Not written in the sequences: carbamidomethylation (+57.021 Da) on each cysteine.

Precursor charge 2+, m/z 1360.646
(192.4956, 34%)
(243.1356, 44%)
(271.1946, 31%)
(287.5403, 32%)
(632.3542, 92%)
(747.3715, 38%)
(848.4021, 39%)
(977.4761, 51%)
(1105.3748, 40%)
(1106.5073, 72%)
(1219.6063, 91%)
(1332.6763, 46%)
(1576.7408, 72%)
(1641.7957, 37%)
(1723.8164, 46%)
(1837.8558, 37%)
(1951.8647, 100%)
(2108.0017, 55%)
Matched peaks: {"243.1356": "b2", "632.3542": "y6", "747.3715": "y7", "977.4761": "y9", "1106.5073": "y10", "1219.6063": "y11", "1332.6763": "y12", "1576.7408": "y14", "1723.8164": "y15", "1837.8558": "y16", "2108.0017": "y19"}
Peptide candidates:
1. IENQQGVNNFDEILEETDGVMVAR, probability 90%
Modified residues: none | Formula: C114H182N32O43S | Protein: Pyruvate kinase (ASPBRDRAFT_29814, A0A1L9UMT3) | Organism: Aspergillus brasiliensis

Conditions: The sample derives from Aspergillus brasiliensis CBS 101740. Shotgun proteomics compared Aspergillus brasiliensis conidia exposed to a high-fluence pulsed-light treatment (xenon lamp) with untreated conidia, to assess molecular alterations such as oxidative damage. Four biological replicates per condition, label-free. Recorded for this sample: strain: CBS 101740; material: conidia; treatment: pulsed light; dose: 1.24 J/cm2. Digestion of the proteins employed trypsin. Which instrument? Q Exactive HF.